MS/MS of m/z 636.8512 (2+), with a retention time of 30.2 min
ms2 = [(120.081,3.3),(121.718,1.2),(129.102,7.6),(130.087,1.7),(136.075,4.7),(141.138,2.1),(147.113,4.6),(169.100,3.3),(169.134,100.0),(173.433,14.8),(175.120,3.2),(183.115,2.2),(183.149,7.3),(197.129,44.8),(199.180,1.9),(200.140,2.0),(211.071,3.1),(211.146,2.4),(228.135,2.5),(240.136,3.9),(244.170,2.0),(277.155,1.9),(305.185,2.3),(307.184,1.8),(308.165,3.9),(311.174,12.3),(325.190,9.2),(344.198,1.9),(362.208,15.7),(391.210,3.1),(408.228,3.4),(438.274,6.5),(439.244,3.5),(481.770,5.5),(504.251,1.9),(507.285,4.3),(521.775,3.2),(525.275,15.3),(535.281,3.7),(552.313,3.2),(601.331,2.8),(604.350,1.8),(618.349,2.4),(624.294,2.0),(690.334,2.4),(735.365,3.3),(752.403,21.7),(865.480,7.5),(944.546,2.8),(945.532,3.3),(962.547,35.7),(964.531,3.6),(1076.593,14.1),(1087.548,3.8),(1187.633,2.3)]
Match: [Delta:H(2)C(2)]-AVNPINLYGGTK, moderate, 80%; other, very low, 20%
Assignments:
147.113,y1
305.185,y3
362.208,y4
525.275,y5
752.403,y7
865.480,y8
962.547,y9
481.770,y9^2
1076.593,y10
197.129,b2
311.174,b3
408.228,b4
129.102,y1-H2O
130.087,y1-NH3
344.198,y4-H2O
735.365,y7-NH3
944.546,y9-H2O
945.532,y9-NH3
169.134,a2
183.149,internal-PI-CO
200.140,internal-IN-CO
211.146,internal-PI
228.135,internal-IN
325.190,internal-NPI
438.274,internal-PINL
136.075,immonium Y

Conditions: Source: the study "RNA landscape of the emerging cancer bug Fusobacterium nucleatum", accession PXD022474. Organism: Fusobacterium nucleatum subsp. nucleatum ATCC 23726. Sample details: strain: ATCC 23726. Digestion enzyme: trypsin. Fragment spectra were generated by HCD and measured on Orbitrap Fusion.